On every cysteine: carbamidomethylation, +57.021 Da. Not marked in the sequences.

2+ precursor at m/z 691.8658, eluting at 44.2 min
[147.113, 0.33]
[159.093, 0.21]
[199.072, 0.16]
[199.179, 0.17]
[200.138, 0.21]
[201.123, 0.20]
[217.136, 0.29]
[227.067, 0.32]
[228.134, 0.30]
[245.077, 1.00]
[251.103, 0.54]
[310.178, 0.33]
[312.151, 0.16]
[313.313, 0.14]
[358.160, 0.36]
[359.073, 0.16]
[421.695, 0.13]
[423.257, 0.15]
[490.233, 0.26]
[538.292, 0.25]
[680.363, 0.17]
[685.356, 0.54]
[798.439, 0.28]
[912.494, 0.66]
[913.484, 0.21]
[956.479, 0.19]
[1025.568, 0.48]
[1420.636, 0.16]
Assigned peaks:
147.11,y1
310.18,y2
423.26,y3
538.29,y4
685.36,y5
798.44,y6
912.49,y7
1025.57,y8
245.08,b2
358.16,b3
227.07,b2-H2O
680.36,b6-H2O
200.14,int. LN-CO
228.13,int. LN
490.23,int. NIFD
Best candidate: EDILNIFDIYK (confidence 99%)
Mods: none
Theoretical neutral mass: 1381.7129 Da
Precursor mass error: +3.0 ppm
Share of listed intensity explained: 68%
Cleavages seen: 9 of 10
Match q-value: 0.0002
Observed mass: 1381.717 Da
Order taken from the database: E1-D2

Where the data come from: Digested with trypsin. Peptides were fragmented with HCD.